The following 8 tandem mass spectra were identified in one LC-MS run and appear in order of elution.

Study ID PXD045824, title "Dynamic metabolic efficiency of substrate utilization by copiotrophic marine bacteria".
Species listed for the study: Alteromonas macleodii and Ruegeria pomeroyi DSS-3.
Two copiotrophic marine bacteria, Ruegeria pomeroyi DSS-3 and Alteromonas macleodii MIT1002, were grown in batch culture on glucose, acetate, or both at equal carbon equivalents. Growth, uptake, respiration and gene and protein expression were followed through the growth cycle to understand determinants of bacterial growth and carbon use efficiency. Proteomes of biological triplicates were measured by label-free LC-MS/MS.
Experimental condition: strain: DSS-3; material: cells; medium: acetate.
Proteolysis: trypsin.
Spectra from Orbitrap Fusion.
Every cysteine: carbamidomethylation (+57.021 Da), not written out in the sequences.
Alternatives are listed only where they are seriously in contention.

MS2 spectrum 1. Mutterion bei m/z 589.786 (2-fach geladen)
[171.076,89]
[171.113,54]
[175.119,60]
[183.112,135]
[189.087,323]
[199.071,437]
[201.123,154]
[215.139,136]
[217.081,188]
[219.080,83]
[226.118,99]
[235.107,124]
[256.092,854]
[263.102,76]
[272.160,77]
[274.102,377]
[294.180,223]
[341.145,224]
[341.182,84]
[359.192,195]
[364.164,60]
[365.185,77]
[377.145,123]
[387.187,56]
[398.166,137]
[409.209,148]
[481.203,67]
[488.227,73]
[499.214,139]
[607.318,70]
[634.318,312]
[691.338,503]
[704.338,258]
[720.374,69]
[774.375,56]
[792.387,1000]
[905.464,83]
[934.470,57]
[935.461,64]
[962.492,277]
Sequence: DTGITGPQDFK
Assignment confidence: 99%
Fragment ions:
[171.076,89] [unassigned]
[171.113,54] [int. GI]
[175.119,60] [unassigned]
[183.112,135] [unassigned]
[189.087,323] [a2]
[199.071,437] [b2-H2O]
[201.123,154] [unassigned]
[215.139,136] [int. IT]
[217.081,188] [b2]
[219.080,83] [unassigned]
[226.118,99] [int. PQ]
[235.107,124] [int. DF-CO]
[256.092,854] [b3-H2O]
[263.102,76] [int. DF]
[272.160,77] [int. TGI]
[274.102,377] [b3]
[294.180,223] [y2]
[341.145,224] [int. PQD]
[341.182,84] [unassigned]
[359.192,195] [a4]
[364.164,60] [unassigned]
[365.185,77] [unassigned]
[377.145,123] [unassigned]
[387.187,56] [b4]
[398.166,137] [int. GPQD]
[409.209,148] [y3]
[481.203,67] [unassigned]
[488.227,73] [unassigned]
[499.214,139] [unassigned]
[607.318,70] [unassigned]
[634.318,312] [y5]
[691.338,503] [y6]
[704.338,258] [unassigned]
[720.374,69] [unassigned]
[774.375,56] [y7-H2O]
[792.387,1000] [y7]
[905.464,83] [y8]
[934.470,57] [unassigned]
[935.461,64] [unassigned]
[962.492,277] [y9]

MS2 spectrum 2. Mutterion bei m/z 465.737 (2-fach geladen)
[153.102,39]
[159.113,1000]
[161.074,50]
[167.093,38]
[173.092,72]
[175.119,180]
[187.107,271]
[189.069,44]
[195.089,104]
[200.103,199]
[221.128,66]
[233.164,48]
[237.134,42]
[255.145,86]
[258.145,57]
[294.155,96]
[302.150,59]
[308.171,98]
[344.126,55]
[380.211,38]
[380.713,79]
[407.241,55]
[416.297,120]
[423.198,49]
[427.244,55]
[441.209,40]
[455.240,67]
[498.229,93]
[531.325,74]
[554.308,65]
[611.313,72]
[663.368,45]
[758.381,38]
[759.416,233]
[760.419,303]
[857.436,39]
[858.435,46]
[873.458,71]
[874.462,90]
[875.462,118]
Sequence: ATFLGHVEG
Assignment confidence: 90%
Fragment ions:
[153.102,39] [unassigned]
[159.113,1000] [unassigned]
[161.074,50] [unassigned]
[167.093,38] [unassigned]
[173.092,72] [b2]
[175.119,180] [unassigned]
[187.107,271] [unassigned]
[189.069,44] [unassigned]
[195.089,104] [unassigned]
[200.103,199] [unassigned]
[221.128,66] [unassigned]
[233.164,48] [unassigned]
[237.134,42] [unassigned]
[255.145,86] [unassigned]
[258.145,57] [unassigned]
[294.155,96] [unassigned]
[302.150,59] [b3-H2O]
[308.171,98] [unassigned]
[344.126,55] [unassigned]
[380.211,38] [unassigned]
[380.713,79] [unassigned]
[407.241,55] [unassigned]
[416.297,120] [unassigned]
[423.198,49] [y4-H2O]
[427.244,55] [unassigned]
[441.209,40] [y4]
[455.240,67] [unassigned]
[498.229,93] [y5]
[531.325,74] [unassigned]
[554.308,65] [unassigned]
[611.313,72] [y6]
[663.368,45] [unassigned]
[758.381,38] [y7]
[759.416,233] [unassigned]
[760.419,303] [unassigned]
[857.436,39] [unassigned]
[858.435,46] [unassigned]
[873.458,71] [unassigned]
[874.462,90] [unassigned]
[875.462,118] [unassigned]

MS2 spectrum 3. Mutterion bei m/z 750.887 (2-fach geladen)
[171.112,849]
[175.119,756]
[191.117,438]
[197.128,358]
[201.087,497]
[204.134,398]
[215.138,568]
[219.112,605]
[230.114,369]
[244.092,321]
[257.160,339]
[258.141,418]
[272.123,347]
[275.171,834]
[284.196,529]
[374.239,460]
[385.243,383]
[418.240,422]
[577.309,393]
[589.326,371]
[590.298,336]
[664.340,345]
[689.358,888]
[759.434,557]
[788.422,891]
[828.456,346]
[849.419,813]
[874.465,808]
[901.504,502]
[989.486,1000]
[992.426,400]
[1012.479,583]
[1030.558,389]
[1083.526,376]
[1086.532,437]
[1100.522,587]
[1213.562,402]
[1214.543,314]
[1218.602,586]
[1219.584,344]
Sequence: LGNGEEIVGQDLTR
Assignment confidence: 90%
Fragment ions:
[171.112,849] [b2]
[175.119,756] [y1]
[191.117,438] [unassigned]
[197.128,358] [unassigned]
[201.087,497] [unassigned]
[204.134,398] [unassigned]
[215.138,568] [unassigned]
[219.112,605] [unassigned]
[230.114,369] [unassigned]
[244.092,321] [unassigned]
[257.160,339] [a3]
[258.141,418] [unassigned]
[272.123,347] [unassigned]
[275.171,834] [unassigned]
[284.196,529] [unassigned]
[374.239,460] [unassigned]
[385.243,383] [unassigned]
[418.240,422] [unassigned]
[577.309,393] [unassigned]
[589.326,371] [unassigned]
[590.298,336] [unassigned]
[664.340,345] [unassigned]
[689.358,888] [y6]
[759.434,557] [unassigned]
[788.422,891] [y7]
[828.456,346] [unassigned]
[849.419,813] [unassigned]
[874.465,808] [unassigned]
[901.504,502] [y8]
[989.486,1000] [unassigned]
[992.426,400] [unassigned]
[1012.479,583] [unassigned]
[1030.558,389] [y9]
[1083.526,376] [unassigned]
[1086.532,437] [unassigned]
[1100.522,587] [unassigned]
[1213.562,402] [unassigned]
[1214.543,314] [unassigned]
[1218.602,586] [unassigned]
[1219.584,344] [unassigned]

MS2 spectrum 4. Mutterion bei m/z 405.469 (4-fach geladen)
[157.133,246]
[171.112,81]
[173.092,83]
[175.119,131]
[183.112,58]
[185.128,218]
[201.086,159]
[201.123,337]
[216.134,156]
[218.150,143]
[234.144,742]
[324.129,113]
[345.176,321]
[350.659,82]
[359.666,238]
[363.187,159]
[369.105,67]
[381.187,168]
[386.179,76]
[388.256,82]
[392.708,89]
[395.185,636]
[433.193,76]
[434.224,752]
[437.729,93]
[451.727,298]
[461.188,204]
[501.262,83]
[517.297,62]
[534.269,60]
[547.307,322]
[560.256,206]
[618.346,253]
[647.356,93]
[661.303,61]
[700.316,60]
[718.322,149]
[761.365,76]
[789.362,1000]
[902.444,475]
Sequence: DAHHVTGALVALAESK
Assignment confidence: 99%
Fragment ions:
[157.133,246] [int. AL-CO]
[171.112,81] [int. VA]
[173.092,83] [y3-H2O++]
[175.119,131] [unassigned]
[183.112,58] [int. VT-H2O]
[185.128,218] [int. AL]
[201.086,159] [int. AE]
[201.123,337] [int. VT]
[216.134,156] [y2-H2O]
[218.150,143] [unassigned]
[234.144,742] [y2]
[324.129,113] [b3]
[345.176,321] [y3-H2O]
[350.659,82] [b7-H2O++]
[359.666,238] [b7++]
[363.187,159] [y3]
[369.105,67] [unassigned]
[381.187,168] [unassigned]
[386.179,76] [b8-H2O++]
[388.256,82] [unassigned]
[392.708,89] [unassigned]
[395.185,636] [b8++]
[433.193,76] [a4]
[434.224,752] [y4]
[437.729,93] [unassigned]
[451.727,298] [b9++]
[461.188,204] [b4]
[501.262,83] [b10++]
[517.297,62] [unassigned]
[534.269,60] [unassigned]
[547.307,322] [y5]
[560.256,206] [b5]
[618.346,253] [y6]
[647.356,93] [unassigned]
[661.303,61] [b6]
[700.316,60] [b7-H2O]
[718.322,149] [b7]
[761.365,76] [a8]
[789.362,1000] [b8]
[902.444,475] [b9]

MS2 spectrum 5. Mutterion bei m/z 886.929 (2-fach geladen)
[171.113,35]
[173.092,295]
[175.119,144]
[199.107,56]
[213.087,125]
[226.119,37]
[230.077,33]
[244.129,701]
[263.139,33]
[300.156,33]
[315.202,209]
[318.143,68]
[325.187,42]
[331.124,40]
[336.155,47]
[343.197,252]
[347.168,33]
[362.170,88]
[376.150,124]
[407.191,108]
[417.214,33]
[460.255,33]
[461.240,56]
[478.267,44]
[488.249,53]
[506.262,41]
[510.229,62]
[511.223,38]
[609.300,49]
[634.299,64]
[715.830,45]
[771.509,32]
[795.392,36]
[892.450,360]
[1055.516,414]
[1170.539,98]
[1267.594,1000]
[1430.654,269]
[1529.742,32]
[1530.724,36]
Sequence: TAAVYPDYPSVVYGDR
Assignment confidence: 99%
Fragment ions:
[171.113,35] [int. AV]
[173.092,295] [b2]
[175.119,144] [y1]
[199.107,56] [unassigned]
[213.087,125] [int. PD]
[226.119,37] [b3-H2O]
[230.077,33] [unassigned]
[244.129,701] [b3]
[263.139,33] [int. VY]
[300.156,33] [unassigned]
[315.202,209] [a4]
[318.143,68] [unassigned]
[325.187,42] [b4-H2O]
[331.124,40] [unassigned]
[336.155,47] [unassigned]
[343.197,252] [b4]
[347.168,33] [y3]
[362.170,88] [unassigned]
[376.150,124] [int. YPD]
[407.191,108] [unassigned]
[417.214,33] [unassigned]
[460.255,33] [unassigned]
[461.240,56] [unassigned]
[478.267,44] [a5]
[488.249,53] [b5-H2O]
[506.262,41] [b5]
[510.229,62] [y4]
[511.223,38] [unassigned]
[609.300,49] [y5]
[634.299,64] [y11++]
[715.830,45] [y12++]
[771.509,32] [unassigned]
[795.392,36] [y7]
[892.450,360] [y8]
[1055.516,414] [y9]
[1170.539,98] [y10]
[1267.594,1000] [y11]
[1430.654,269] [y12]
[1529.742,32] [unassigned]
[1530.724,36] [unassigned]

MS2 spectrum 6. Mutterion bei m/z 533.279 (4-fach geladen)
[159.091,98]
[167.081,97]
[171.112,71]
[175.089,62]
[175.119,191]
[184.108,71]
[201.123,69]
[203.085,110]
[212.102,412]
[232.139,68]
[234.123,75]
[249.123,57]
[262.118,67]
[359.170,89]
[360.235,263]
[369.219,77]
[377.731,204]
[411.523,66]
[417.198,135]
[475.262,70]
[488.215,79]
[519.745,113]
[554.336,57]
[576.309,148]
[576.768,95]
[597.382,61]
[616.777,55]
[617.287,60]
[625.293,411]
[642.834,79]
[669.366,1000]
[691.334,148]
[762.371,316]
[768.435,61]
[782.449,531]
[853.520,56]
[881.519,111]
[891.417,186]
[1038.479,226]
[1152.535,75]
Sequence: GLRINDIVPNFEADTDKGR
Assignment confidence: 99%
Fragment ions:
[159.091,98] [y4+++]
[167.081,97] [unassigned]
[171.112,71] [b2]
[175.089,62] [unassigned]
[175.119,191] [y1]
[184.108,71] [int. PN-CO]
[201.123,69] [unassigned]
[203.085,110] [unassigned]
[212.102,412] [int. PN]
[232.139,68] [y2]
[234.123,75] [int. NF-CO]
[249.123,57] [unassigned]
[262.118,67] [int. NF]
[359.170,89] [int. PNF]
[360.235,263] [y3]
[369.219,77] [unassigned]
[377.731,204] [unassigned]
[411.523,66] [unassigned]
[417.198,135] [y11+++]
[475.262,70] [y4]
[488.215,79] [int. PNFE]
[519.745,113] [y9++]
[554.336,57] [b5]
[576.309,148] [y5]
[576.768,95] [y10++]
[597.382,61] [unassigned]
[616.777,55] [y11-NH3++]
[617.287,60] [unassigned]
[625.293,411] [y11++]
[642.834,79] [unassigned]
[669.366,1000] [b6]
[691.334,148] [y6]
[762.371,316] [y7]
[768.435,61] [unassigned]
[782.449,531] [b7]
[853.520,56] [a8]
[881.519,111] [b8]
[891.417,186] [y8]
[1038.479,226] [y9]
[1152.535,75] [y10]

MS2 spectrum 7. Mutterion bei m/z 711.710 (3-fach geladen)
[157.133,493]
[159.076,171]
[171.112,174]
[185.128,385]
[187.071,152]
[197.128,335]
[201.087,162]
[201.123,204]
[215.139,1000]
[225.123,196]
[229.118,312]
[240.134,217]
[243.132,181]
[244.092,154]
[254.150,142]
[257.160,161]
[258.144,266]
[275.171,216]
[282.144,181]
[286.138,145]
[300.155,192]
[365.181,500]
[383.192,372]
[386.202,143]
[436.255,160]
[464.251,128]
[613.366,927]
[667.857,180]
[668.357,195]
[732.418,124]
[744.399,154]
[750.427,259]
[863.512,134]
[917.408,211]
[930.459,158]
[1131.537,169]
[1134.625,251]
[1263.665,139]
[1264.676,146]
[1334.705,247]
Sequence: EIGTVEGIAEGDVLHPLQQK
Assignment confidence: 90%
Fragment ions:
[157.133,493] [int. IA-CO]
[159.076,171] [int. GT]
[171.112,174] [int. IG]
[185.128,385] [int. IA]
[187.071,152] [int. EG]
[197.128,335] [unassigned]
[201.087,162] [int. AE]
[201.123,204] [int. TV]
[215.139,1000] [a2]
[225.123,196] [b2-H2O]
[229.118,312] [int. VE]
[240.134,217] [unassigned]
[243.132,181] [b2]
[244.092,154] [unassigned]
[254.150,142] [unassigned]
[257.160,161] [y2-H2O]
[258.144,266] [y2-NH3]
[275.171,216] [y2]
[282.144,181] [b3-H2O]
[286.138,145] [int. VEG]
[300.155,192] [b3]
[365.181,500] [unassigned]
[383.192,372] [b4-H2O]
[386.202,143] [y3-NH3]
[436.255,160] [unassigned]
[464.251,128] [unassigned]
[613.366,927] [y5]
[667.857,180] [y12++]
[668.357,195] [y12++ M+1]
[732.418,124] [unassigned]
[744.399,154] [y14-NH3++]
[750.427,259] [y6]
[863.512,134] [y7]
[917.408,211] [unassigned]
[930.459,158] [unassigned]
[1131.537,169] [unassigned]
[1134.625,251] [y10]
[1263.665,139] [y11]
[1264.676,146] [y11 M+1]
[1334.705,247] [y12]

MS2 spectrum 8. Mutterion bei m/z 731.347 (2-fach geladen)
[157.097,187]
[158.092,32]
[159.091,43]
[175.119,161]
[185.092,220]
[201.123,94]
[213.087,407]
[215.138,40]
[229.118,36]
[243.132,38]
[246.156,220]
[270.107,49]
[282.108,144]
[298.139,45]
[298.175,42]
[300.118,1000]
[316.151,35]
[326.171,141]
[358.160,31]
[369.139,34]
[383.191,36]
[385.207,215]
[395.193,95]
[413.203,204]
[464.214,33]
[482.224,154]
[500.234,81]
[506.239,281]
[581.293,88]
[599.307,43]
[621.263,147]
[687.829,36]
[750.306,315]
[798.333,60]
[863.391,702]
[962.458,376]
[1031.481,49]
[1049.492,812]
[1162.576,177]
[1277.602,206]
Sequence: SPDLSVIEDMEAR
Assignment confidence: 99%
Fragment ions:
[157.097,187] [a2]
[158.092,32] [y1-NH3]
[159.091,43] [unassigned]
[175.119,161] [y1]
[185.092,220] [b2]
[201.123,94] [int. LS]
[213.087,407] [int. PD]
[215.138,40] [int. IE-CO]
[229.118,36] [int. DL]
[243.132,38] [int. IE]
[246.156,220] [y2]
[270.107,49] [unassigned]
[282.108,144] [b3-H2O]
[298.139,45] [int. DLS-H2O]
[298.175,42] [unassigned]
[300.118,1000] [b3]
[316.151,35] [int. DLS]
[326.171,141] [int. PDL]
[358.160,31] [int. IED]
[369.139,34] [unassigned]
[383.191,36] [unassigned]
[385.207,215] [a4]
[395.193,95] [b4-H2O]
[413.203,204] [b4]
[464.214,33] [unassigned]
[482.224,154] [b5-H2O]
[500.234,81] [b5]
[506.239,281] [y4]
[581.293,88] [b6-H2O]
[599.307,43] [b6]
[621.263,147] [y5]
[687.829,36] [y12++]
[750.306,315] [y6]
[798.333,60] [unassigned]
[863.391,702] [y7]
[962.458,376] [y8]
[1031.481,49] [y9-H2O]
[1049.492,812] [y9]
[1162.576,177] [y10]
[1277.602,206] [y11]